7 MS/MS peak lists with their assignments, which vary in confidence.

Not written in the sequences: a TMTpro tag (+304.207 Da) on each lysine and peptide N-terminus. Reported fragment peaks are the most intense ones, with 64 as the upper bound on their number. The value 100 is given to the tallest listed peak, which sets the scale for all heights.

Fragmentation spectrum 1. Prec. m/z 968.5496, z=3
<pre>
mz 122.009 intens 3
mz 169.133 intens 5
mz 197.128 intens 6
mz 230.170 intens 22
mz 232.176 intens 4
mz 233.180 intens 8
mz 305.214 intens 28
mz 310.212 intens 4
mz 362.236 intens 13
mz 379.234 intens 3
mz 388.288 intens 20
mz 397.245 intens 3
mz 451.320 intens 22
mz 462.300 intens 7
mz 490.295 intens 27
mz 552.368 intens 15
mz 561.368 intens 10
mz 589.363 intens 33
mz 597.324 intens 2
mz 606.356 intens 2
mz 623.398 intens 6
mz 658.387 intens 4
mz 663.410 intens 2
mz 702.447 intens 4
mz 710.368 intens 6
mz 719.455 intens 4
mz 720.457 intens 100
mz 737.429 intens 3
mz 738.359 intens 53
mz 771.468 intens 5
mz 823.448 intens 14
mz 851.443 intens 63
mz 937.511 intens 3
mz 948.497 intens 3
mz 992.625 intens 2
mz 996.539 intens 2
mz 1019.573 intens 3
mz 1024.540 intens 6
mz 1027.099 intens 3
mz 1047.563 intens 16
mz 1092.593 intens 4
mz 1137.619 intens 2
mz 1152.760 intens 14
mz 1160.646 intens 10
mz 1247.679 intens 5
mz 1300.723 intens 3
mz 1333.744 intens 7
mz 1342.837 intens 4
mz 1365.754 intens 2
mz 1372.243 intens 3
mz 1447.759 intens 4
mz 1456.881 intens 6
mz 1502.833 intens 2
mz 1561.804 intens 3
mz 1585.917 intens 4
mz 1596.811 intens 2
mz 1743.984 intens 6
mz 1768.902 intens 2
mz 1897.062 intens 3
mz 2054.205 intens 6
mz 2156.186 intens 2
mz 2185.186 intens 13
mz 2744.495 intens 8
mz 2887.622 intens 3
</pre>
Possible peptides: no reliable match
Precursor neutral mass: 2902.627 Da

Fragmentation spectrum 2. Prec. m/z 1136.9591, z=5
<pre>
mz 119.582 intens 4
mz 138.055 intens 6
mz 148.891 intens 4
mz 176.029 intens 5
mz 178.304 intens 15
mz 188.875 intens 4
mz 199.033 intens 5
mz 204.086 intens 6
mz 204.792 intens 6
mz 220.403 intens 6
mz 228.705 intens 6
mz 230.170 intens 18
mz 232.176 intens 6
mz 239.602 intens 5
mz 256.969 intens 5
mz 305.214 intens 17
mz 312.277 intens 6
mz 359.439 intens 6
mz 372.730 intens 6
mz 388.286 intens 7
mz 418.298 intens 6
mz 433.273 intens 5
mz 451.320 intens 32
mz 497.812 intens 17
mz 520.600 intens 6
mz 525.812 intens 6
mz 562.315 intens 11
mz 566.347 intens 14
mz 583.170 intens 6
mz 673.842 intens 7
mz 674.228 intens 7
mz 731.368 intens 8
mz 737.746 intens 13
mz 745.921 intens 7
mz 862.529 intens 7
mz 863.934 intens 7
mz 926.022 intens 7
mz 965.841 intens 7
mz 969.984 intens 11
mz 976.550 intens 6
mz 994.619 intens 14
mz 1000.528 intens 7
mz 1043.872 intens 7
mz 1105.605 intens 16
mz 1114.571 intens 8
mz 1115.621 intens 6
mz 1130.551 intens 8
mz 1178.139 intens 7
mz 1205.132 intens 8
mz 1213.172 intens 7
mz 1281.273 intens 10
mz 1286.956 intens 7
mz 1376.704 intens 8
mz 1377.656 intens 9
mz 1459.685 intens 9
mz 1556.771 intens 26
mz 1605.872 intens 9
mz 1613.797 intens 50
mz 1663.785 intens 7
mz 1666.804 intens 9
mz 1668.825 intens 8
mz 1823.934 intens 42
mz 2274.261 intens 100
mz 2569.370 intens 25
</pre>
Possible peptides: none found
Precursor neutral mass: 5679.759 Da

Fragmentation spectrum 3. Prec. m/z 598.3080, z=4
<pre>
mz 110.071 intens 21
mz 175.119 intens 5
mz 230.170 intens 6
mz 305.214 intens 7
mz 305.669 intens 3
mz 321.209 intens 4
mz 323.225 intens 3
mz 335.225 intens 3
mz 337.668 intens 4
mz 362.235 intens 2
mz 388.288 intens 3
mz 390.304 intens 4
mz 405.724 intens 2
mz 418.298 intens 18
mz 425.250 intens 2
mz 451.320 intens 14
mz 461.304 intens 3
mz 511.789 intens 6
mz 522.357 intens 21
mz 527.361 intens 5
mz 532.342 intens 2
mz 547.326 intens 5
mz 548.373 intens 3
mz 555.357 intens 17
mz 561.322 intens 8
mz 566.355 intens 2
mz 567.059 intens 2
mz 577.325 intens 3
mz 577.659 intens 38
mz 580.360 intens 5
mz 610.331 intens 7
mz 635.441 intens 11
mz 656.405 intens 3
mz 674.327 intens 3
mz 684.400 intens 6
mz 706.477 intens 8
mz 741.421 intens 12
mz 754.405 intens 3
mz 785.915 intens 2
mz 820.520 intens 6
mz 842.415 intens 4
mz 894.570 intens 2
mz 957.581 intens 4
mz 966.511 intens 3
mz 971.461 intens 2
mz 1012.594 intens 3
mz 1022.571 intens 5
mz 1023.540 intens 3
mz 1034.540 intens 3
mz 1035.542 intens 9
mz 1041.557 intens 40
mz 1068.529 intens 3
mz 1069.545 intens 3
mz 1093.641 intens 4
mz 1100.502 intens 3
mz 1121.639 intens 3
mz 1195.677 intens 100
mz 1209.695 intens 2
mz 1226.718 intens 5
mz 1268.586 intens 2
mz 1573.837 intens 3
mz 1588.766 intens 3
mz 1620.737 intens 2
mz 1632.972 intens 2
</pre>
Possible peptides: not identified
Precursor neutral mass: 2389.203 Da

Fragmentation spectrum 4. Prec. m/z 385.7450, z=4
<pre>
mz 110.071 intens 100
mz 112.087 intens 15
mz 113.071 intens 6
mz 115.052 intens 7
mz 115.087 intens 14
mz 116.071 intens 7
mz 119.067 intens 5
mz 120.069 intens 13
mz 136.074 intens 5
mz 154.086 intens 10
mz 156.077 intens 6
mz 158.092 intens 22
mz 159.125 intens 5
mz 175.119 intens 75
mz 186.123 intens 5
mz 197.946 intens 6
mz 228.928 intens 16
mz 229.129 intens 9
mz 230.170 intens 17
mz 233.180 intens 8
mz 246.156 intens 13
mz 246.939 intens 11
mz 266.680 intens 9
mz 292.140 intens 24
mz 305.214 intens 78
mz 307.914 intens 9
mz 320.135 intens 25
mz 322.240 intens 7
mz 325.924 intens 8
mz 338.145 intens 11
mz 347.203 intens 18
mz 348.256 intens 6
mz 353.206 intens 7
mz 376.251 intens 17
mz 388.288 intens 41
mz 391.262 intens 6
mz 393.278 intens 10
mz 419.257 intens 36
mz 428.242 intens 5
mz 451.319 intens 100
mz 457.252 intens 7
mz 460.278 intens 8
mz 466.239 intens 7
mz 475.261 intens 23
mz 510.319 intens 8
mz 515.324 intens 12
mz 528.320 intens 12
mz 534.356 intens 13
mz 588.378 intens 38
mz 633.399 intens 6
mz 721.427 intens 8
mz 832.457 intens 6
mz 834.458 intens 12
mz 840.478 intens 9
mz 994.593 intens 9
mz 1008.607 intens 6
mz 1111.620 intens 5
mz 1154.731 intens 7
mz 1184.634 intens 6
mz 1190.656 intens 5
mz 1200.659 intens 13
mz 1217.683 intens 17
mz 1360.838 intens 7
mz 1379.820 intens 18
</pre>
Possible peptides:
#1 ARTKQTAR (0.99)
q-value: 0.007; Precursor neutral mass: 1538.951 Da
Annotation:
112.087	imm. R-NH3
158.092	y(1)-NH3
175.119	y(1)
229.129	y(2)-NH3
246.156	y(2)
266.680	b(2) 2+
305.214	whole tag
347.203	y(3)
348.256	a(1)
376.251	b(1)
457.252	y(4)-H2O
475.261	y(4)
515.324	b(2)-NH3
588.378	b(5)-H2O 2+
633.399	b(3)
1008.607	y(6)

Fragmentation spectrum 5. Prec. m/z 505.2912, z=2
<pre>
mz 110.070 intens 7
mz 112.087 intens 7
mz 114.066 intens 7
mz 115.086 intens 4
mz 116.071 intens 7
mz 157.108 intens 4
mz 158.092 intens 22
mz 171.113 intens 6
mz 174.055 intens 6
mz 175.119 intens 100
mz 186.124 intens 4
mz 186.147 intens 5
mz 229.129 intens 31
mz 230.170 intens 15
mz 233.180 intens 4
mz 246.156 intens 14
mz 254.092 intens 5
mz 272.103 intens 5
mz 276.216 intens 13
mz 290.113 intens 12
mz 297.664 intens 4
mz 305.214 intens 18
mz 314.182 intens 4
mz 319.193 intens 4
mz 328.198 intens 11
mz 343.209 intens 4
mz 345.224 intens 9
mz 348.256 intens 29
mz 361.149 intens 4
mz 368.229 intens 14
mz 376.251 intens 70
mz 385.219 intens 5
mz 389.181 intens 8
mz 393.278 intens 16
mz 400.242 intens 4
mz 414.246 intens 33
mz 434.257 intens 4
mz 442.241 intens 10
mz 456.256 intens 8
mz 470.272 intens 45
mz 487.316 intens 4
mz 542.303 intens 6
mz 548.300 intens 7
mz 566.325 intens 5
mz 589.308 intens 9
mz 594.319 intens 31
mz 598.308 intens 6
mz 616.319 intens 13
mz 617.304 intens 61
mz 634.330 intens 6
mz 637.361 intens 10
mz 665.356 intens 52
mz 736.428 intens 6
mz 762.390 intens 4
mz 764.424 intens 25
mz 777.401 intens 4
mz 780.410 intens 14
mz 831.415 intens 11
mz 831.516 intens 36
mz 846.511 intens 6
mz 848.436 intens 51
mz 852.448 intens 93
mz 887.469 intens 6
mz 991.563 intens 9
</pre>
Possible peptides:
#1 ASGFPAR (0.30)
Precursor neutral mass: 1008.568 Da
Annotation:
112.087	imm. R-NH3
157.108	y(1)-H2O
158.092	y(1)-NH3
175.119	y(1)
229.129	y(2)-NH3
246.156	y(2)
305.214	whole tag
343.209	y(3)
348.256	a(1)
376.251	b(1)
389.181	int(SGFP)
616.319	y(6)-H2O
617.304	y(6)-NH3
634.330	y(6)
736.428	a(5)
764.424	b(5)

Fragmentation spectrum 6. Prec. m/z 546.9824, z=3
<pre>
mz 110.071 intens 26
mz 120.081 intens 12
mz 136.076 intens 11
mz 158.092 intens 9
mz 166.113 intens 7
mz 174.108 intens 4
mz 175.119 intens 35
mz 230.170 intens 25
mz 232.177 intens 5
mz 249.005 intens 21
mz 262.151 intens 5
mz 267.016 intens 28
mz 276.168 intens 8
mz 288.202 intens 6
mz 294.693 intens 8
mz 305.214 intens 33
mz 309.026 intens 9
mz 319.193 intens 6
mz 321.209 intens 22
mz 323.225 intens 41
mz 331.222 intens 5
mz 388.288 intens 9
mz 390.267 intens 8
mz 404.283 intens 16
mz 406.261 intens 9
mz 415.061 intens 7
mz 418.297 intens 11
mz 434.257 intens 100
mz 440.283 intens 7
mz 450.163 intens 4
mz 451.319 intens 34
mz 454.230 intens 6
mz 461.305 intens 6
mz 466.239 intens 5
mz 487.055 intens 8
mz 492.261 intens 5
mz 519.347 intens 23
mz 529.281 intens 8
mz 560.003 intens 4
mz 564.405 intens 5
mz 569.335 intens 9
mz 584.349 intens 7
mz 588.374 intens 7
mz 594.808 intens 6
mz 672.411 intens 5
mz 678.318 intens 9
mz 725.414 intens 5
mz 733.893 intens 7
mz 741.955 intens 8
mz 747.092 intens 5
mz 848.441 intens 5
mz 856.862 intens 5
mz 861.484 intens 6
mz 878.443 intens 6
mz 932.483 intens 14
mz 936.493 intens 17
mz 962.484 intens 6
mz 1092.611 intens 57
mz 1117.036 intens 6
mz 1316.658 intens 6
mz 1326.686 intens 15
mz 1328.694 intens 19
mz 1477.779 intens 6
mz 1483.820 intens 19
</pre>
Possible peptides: none found
Precursor neutral mass: 1637.925 Da

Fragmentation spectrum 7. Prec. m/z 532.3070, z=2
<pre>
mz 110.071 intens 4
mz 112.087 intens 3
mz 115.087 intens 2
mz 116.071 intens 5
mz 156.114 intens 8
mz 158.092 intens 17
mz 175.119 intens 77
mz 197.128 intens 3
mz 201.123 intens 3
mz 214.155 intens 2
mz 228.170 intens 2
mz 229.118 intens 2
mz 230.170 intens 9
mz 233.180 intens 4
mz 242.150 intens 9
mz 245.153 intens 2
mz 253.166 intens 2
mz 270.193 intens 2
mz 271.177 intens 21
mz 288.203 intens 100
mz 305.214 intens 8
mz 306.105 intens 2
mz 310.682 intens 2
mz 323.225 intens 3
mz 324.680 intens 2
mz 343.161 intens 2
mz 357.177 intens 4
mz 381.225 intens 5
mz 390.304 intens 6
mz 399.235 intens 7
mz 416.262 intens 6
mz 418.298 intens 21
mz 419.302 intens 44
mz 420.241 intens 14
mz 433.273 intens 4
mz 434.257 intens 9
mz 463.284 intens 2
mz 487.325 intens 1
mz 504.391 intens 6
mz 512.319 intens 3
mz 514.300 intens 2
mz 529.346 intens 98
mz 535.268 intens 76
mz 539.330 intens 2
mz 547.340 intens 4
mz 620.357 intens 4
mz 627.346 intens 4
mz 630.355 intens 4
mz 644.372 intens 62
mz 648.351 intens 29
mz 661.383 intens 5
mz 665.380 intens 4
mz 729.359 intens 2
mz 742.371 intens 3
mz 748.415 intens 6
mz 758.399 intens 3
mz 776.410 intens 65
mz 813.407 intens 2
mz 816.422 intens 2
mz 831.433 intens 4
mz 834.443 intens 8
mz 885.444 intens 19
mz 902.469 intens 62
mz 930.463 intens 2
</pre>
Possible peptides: unassigned
Precursor neutral mass: 1062.599 Da

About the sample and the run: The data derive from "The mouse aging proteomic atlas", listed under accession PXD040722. Derived from Mus musculus. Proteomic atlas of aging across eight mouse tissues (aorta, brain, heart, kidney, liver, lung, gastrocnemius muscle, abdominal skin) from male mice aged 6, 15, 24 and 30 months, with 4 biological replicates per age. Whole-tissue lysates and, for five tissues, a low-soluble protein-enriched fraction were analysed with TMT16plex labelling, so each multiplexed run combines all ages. Digestion: trypsin. What were the spectra measured on? Orbitrap Fusion Lumos.